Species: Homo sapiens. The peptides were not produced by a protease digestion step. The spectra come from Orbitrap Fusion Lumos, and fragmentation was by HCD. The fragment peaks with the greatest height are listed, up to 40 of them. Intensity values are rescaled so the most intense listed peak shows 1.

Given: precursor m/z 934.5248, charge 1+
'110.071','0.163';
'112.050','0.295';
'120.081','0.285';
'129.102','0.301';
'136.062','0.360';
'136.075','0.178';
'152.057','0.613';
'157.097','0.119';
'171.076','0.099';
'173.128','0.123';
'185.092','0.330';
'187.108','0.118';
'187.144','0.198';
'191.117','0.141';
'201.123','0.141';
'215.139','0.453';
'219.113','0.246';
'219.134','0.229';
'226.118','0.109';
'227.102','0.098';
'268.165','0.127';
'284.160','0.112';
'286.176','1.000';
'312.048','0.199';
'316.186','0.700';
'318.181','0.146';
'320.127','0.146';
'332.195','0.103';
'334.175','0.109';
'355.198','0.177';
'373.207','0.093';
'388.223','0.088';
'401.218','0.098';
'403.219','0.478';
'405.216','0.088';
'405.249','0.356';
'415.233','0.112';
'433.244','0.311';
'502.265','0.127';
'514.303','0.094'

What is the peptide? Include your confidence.
TLAFVSPSL
Confidence: secure

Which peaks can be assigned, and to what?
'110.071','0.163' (unassigned);
'112.050','0.295' (unassigned);
'120.081','0.285' (imm. F);
'129.102','0.301' (unassigned);
'136.062','0.360' (unassigned);
'136.075','0.178' (unassigned);
'152.057','0.613' (unassigned);
'157.097','0.119' (internal-SP-CO);
'171.076','0.099' (unassigned);
'173.128','0.123' (unassigned);
'185.092','0.330' (internal-SP);
'187.108','0.118' (internal-VS);
'187.144','0.198' (a_2);
'191.117','0.141' (internal-AF-CO);
'201.123','0.141' (y_2-H2O);
'215.139','0.453' (b_2);
'219.113','0.246' (internal-AF);
'219.134','0.229' (y_2);
'226.118','0.109' (unassigned);
'227.102','0.098' (unassigned);
'268.165','0.127' (unassigned);
'284.160','0.112' (internal-VSP);
'286.176','1.000' (b_3);
'312.048','0.199' (unassigned);
'316.186','0.700' (y_3);
'318.181','0.146' (internal-AFV);
'320.127','0.146' (unassigned);
'332.195','0.103' (internal-LAF);
'334.175','0.109' (internal-FVS);
'355.198','0.177' (unassigned);
'373.207','0.093' (unassigned);
'388.223','0.088' (unassigned);
'401.218','0.098' (unassigned);
'403.219','0.478' (y_4);
'405.216','0.088' (internal-AFVS);
'405.249','0.356' (a_4);
'415.233','0.112' (b_4-H2O);
'433.244','0.311' (b_4);
'502.265','0.127' (unassigned);
'514.303','0.094' (b_5-H2O)

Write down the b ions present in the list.
b2, b3 and b4.

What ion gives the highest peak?
The peak at m/z 286.176 is the ion b_3, which here means the first 3 residues (TLA), charge 1+.

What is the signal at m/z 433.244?
Ion b_4 is the peak at m/z 433.244: the first 4 residues (TLAF), charge 1+.

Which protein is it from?
Transcriptional repressor p66-alpha (GATAD2A, Q86YP4), residues 593 to 601.